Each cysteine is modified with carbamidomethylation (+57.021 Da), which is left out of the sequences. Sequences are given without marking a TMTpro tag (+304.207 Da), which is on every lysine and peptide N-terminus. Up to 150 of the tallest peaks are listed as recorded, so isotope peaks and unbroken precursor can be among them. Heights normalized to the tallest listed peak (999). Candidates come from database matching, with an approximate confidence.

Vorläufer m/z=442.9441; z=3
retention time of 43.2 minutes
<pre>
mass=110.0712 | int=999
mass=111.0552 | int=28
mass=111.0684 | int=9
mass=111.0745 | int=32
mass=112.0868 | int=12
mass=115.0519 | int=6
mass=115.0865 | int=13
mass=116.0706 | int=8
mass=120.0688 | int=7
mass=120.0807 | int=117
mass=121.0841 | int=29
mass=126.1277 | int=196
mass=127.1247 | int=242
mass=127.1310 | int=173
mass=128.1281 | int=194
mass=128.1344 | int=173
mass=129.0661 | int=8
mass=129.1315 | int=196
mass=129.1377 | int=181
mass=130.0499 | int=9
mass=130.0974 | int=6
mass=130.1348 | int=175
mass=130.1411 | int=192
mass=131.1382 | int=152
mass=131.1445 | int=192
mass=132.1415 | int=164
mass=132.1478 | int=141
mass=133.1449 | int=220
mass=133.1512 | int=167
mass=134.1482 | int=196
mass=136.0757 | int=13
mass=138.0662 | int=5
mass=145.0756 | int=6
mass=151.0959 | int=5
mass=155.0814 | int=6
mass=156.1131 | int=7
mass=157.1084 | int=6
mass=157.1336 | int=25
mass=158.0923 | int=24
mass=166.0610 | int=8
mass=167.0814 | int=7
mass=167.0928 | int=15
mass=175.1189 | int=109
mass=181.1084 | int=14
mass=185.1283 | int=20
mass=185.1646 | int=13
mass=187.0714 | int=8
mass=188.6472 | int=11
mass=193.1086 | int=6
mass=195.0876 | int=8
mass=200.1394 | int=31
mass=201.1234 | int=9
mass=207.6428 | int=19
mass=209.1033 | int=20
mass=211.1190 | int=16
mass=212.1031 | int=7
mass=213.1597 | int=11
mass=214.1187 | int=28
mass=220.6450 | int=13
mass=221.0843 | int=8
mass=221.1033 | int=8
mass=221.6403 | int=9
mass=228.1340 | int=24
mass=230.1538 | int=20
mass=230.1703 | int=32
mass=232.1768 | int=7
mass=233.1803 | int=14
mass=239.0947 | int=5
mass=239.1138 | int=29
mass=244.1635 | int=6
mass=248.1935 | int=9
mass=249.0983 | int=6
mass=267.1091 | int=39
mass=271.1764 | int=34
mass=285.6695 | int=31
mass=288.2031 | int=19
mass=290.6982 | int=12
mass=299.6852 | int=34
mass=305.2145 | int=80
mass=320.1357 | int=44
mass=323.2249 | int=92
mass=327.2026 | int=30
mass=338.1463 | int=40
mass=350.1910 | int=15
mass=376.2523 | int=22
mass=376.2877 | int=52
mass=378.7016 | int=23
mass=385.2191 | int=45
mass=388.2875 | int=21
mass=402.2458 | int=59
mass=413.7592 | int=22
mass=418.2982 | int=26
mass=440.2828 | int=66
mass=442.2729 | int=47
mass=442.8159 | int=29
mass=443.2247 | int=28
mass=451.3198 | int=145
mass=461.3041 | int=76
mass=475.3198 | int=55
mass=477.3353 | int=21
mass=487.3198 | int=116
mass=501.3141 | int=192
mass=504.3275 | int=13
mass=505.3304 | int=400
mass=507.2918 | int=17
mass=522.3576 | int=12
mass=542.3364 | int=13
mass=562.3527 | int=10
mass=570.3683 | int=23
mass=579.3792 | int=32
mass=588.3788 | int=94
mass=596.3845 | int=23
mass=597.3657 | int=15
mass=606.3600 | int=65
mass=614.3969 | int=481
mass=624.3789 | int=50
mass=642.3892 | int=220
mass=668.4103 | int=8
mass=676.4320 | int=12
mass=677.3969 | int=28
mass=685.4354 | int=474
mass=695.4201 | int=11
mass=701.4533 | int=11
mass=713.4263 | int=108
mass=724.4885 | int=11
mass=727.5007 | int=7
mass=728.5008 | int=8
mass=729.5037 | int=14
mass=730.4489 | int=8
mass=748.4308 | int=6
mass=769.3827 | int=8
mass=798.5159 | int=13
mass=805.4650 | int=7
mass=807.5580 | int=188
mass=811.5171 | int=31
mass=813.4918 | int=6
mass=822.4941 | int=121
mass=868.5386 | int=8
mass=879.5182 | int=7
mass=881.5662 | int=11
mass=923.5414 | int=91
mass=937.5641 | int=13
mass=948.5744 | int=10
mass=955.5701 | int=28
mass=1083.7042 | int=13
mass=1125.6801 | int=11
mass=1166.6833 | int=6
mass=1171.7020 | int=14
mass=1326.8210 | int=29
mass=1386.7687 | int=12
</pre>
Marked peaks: y1 +R at 175.1189, y2 +I at 288.2031, y3 +N at 402.2458, y4 +V at 501.3141, y5 +L at 614.3969, y6 +A at 685.4354, y7 +H at 822.4941, y8 +T at 923.5414, b2 +VT at 505.3304, b3 +H at 642.3892, b4 +A at 713.4263, b5^2 +L at 413.7592, y1-H2O at 157.1084, y1-NH3 at 158.0923, y2-NH3 at 271.1764, y3-NH3 at 385.2191, y5-NH3 at 597.3657, y6-NH3 at 668.4103, y7-NH3 at 805.4650, b2-H2O at 487.3198, b3-H2O at 624.3789, b4-H2O at 695.4201, a1 at 376.2877, a2 at 477.3353, prec at 1326.8210, internal AL-CO at 157.1336, internal HA-CO at 181.1084, internal AL at 185.1283, internal LV-CO at 185.1646, internal NI-CO at 200.1394, internal HA at 209.1033, internal TH-CO at 211.1190, internal LV at 213.1597, internal VN at 214.1187, internal TH-H2O at 221.1033, internal NI at 228.1340, internal TH at 239.1138, internal LVN at 327.2026, imm H at 110.0712, imm R-NH3 at 112.0868, cleaved tag at 305.2145, reporter ion at 126.1277, reporter ion at 127.1247, reporter ion at 127.1310, reporter ion at 128.1281, reporter ion at 128.1344, reporter ion at 129.1315, reporter ion at 129.1377, reporter ion at 130.1348, reporter ion at 130.1411, reporter ion at 131.1382, reporter ion at 131.1445, reporter ion at 132.1415, reporter ion at 132.1478, reporter ion at 133.1449, reporter ion at 133.1512, reporter ion at 134.1482, imm H M+1 at 111.0745
Putative peptide: VTHALVNIR
Certainty: 0.99
PTMs: only the fixed ones
Theoretical neutral mass: 1325.8104 Da
Precursor error: +0.0 ppm
Explained intensity: 77%
Bonds covered: 8 of 8
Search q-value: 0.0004
Measured neutral mass: 1325.810 Da

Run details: Source organism: Rattus norvegicus. Sample details: material: hippocampus; time: young adult (8 weeks old at start); tmt mix: ethanol gavage and water gavage rats; fraction: 13. Proteins were digested with trypsin. Instrument of acquisition: Q Exactive HF.